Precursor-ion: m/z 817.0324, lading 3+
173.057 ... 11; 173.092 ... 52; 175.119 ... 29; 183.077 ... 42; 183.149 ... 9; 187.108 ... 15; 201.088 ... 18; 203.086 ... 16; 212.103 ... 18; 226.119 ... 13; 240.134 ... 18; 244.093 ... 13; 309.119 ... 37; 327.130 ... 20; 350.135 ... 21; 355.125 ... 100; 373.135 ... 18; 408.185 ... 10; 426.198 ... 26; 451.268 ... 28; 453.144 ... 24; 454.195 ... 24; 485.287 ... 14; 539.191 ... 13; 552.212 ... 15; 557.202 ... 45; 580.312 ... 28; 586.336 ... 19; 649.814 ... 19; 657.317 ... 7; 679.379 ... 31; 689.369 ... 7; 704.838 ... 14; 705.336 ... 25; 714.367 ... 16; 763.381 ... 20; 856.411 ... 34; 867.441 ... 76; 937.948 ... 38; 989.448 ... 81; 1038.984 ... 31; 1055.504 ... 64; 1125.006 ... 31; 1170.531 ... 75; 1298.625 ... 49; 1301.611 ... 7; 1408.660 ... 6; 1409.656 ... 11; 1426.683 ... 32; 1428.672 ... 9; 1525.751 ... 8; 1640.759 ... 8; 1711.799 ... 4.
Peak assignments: 175.12 = y1 | 451.27 = y3 | 580.31 = y4 | 679.38 = y5 | 867.44 = y7 | 1055.50 = y9 | 1170.53 = y10 | 1298.63 = y11 | 649.81 = y11^2 | 1426.68 = y12 | 1525.75 = y13 | 763.38 = y13^2 | 856.41 = y15^2 | 937.95 = y16^2 | 989.45 = y17^2 | 1038.98 = y18^2 | 1125.01 = y20^2 | 201.09 = b2 | 373.14 = b4 | 1409.66 = y12-NH3 | 704.84 = y12-H2O^2 | 705.34 = y12-NH3^2 | 183.08 = b2-H2O | 355.13 = b4-H2O | 454.20 = b5-H2O | 557.20 = b6-H2O | 173.09 = a2 | 173.06 = internal GD | 203.09 = internal VC | 244.09 = internal AGD | 350.14 = internal YAD | 453.14 = internal CYAD
Putative peptide: EAGDVCYADVQKDGMGMVEYLR (confidence 0.99)
Calculated mass: 2448.0760 Da; Mass error: -0.2 ppm; Share of listed intensity explained: 79%; Cleavages seen: 15 of 21; Source protein: Serine/arginine-rich splicing factor 9 (Srsf9, Q9D0B0); Protein positions: 134-155; Observed mass: 2448.075 Da

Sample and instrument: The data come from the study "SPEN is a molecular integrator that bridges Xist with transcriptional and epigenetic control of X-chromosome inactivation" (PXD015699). Organism(s): Mus musculus. Experimental condition: material: nuclear extract; extract: GFP-trap immunoprecipitate. Cleavage enzyme: trypsin. The spectra come from Q Exactive HF-X, and fragmentation was by HCD.